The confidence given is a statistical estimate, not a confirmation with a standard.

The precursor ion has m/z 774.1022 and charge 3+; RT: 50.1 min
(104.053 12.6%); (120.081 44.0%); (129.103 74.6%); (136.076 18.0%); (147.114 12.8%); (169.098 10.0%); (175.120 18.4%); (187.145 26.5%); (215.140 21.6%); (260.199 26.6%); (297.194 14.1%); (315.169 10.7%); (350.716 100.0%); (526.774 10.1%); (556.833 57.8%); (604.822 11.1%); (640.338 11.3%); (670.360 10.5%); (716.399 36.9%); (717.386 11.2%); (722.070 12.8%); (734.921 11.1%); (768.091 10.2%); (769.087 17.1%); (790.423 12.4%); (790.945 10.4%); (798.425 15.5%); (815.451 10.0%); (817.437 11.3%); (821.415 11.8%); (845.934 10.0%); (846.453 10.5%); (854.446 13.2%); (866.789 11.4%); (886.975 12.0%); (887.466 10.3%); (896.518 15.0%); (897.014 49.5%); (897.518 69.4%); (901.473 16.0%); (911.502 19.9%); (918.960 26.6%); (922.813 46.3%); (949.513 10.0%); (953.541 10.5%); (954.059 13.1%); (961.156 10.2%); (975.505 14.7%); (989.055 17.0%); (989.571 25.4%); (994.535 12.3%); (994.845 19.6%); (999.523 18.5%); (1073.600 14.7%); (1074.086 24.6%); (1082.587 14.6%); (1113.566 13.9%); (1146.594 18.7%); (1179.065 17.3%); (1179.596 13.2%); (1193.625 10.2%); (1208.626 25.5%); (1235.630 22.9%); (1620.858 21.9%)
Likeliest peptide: GVPLREAEAAVDALLDAAVQRR (prob. 90%)
PTMs: none | Error: +8.1 ppm | Intensity explained: 37% | Bond coverage: 9 of 21 | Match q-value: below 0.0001 | Taxon: Nitratidesulfovibrio vulgaris | Measured neutral mass: 2319.285 Da
Peak labels: 129.103 -> a2 | 175.120 -> y1 | 350.716 -> y6++ | 556.833 -> y10++ | 604.822 -> b12++ | 640.338 -> b13++ | 722.070 -> y20+++ | 734.921 -> y14++ | 768.091 -> prec-H2O+++ | 790.423 -> y15-H2O++ | 798.425 -> y7-NH3 | 815.451 -> y7 | 846.453 -> b17++ | 911.502 -> y8-NH3 | 994.535 -> b10 | 1073.600 -> b21++ | 1074.086 -> y20-NH3++ | 1082.587 -> y20++ | 1208.626 -> b12 | 1620.858 -> b16
Probably mixed in: ITDPAKLMEFIEQEEKMLKDM(+15.99)VAEIK (4+, m/z 774.66): 147.114 -> y1 | 215.140 -> b2 | 260.199 -> y2 | 821.415 -> y7 | 999.523 -> b9 | 1146.594 -> b10 | 1193.625 -> y10

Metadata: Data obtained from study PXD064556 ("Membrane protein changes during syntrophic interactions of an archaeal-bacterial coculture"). Species listed for the study: Nitratidesulfovibrio vulgaris str. Hildenborough and Methanococcus maripaludis S2. The study examines how membrane proteins change when the methanogenic archaeon Methanococcus maripaludis grows in syntrophic coculture with the bacterium Desulfovibrio vulgaris. Monocultures of each partner and cocultures were grown anaerobically in CCMA medium to stationary phase, in 5 biological replicates each, and analysed by label-free proteomics. Conditions of this sample: material: whole cells; medium: CCMA medium, anaerobic, 37 °C; time: stationary phase. The sample was digested using trypsin. Instrument: Orbitrap Exploris 480 (fragmentation by HCD).